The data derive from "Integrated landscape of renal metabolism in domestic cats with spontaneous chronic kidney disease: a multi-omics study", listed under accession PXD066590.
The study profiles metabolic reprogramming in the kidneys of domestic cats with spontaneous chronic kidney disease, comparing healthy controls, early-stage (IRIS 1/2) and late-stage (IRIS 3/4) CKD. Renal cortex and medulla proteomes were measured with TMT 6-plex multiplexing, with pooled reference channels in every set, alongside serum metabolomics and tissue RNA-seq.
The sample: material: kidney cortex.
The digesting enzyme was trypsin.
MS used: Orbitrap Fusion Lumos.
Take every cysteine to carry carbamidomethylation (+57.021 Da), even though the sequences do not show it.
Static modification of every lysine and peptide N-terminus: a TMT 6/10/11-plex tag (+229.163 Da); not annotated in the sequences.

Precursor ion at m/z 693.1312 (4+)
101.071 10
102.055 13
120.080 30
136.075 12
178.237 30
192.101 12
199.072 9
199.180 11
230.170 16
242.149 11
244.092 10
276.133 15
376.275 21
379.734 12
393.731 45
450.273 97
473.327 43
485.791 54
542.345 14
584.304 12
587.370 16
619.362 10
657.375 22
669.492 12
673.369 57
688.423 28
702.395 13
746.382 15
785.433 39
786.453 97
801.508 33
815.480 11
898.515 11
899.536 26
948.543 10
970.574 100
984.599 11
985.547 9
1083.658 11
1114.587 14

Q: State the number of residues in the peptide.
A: 21 residues long.

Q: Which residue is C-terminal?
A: K (lysine).

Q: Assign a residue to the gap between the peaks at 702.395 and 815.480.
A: The step is 113.085; leucine or isoleucine (L/I) has residue mass 113.084 and matches it.

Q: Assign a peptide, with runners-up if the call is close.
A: QALDQLSEIGQDVSQLLDNPK
Estimated confidence: 0.99

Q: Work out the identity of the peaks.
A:
* 376.275 = y1
* 473.327 = y2
* 587.370 = y3
* 702.395 = y4
* 815.480 = y5
* 542.345 = b3
* 657.375 = b4
* 785.433 = b5
* 898.515 = b6
* 985.547 = b7
* 1114.587 = b8
* 101.071 = imm. Q
* 102.055 = imm. E
* 230.170 = intact tag

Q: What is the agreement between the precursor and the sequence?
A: The theoretical value, m/z 693.1313, yields a relative error of -0.2 ppm.

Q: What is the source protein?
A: Utrophin (UTRN, A0ABI7X2K6), residues 588 to 608.

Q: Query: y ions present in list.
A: y1, y2, y3, y4 and y5.